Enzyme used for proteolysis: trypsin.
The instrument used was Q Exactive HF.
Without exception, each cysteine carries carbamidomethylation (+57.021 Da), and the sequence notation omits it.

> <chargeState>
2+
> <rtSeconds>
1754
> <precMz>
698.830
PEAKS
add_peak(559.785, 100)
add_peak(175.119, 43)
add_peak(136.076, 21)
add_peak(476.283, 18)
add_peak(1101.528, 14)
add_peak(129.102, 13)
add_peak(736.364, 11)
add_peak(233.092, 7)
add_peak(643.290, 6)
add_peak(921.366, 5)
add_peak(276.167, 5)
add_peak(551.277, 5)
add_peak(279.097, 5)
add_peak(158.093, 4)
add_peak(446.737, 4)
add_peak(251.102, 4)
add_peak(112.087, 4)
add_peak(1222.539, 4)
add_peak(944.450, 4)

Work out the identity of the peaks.
- 559.79: y9^2+
- 175.12: y1
- 136.08: imm(Y)
- 476.28: y4
- 1101.53: y9-NH3
- 736.36: y6
- 643.29: b5-H2O
- 276.17: y2
- 279.10: b2
- 158.09: y1-NH3
- 446.74: y7^2+
- 251.10: a2
- 112.09: imm(R-NH3)
- 1222.54: b10

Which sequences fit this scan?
{"YDPERMELSTR": "confident"}

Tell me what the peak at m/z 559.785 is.
The annotation at m/z 559.785 is y9^2+, which stands for the last 9 residues (PERMELSTR), charge 2+.

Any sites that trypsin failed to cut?
1 missed, following R5.